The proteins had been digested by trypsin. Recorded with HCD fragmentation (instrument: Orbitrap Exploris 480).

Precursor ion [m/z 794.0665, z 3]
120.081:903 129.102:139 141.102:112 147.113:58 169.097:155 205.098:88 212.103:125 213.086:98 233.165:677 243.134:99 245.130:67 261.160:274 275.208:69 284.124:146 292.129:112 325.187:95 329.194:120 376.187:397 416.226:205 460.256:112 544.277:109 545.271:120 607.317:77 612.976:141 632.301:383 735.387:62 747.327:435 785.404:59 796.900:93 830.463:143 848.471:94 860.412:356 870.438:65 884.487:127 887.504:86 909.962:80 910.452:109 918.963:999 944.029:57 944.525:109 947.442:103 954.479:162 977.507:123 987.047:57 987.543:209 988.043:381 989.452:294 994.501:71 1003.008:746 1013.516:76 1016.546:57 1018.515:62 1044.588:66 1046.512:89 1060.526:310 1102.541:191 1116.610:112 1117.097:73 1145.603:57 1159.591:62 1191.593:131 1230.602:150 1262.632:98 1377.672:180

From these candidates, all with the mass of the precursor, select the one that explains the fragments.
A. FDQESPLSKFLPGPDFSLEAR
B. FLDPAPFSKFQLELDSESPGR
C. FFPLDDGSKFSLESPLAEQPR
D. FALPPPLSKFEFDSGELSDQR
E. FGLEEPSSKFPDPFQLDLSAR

B, sequence FLDPAPFSKFQLELDSESPGR.

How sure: 99%
Fragment assignments: 120.081 (immonium F) | 141.102 (int PA-CO) | 169.097 (int PA) | 213.086 (int DP) | 233.165 (a2) | 243.134 (int LE) | 245.130 (int PF) | 261.160 (b2) | 284.124 (int DPA) | 329.194 (y3) | 376.187 (b3) | 416.226 (y4) | 460.256 (int PFSK) | 544.277 (b5) | 545.271 (y5) | 632.301 (y6) | 735.387 (int PFSKFQ) | 747.327 (y7) | 796.900 (y14++) | 860.412 (y8) | 870.438 (y15++) | 910.452 (y16-NH3++) | 918.963 (y16++) | 954.479 (y17++) | 989.452 (y9) | 994.501 (y18-NH3++) | 1003.008 (y18++) | 1060.526 (y19++) | 1102.541 (y10) | 1230.602 (y11) | 1377.672 (y12)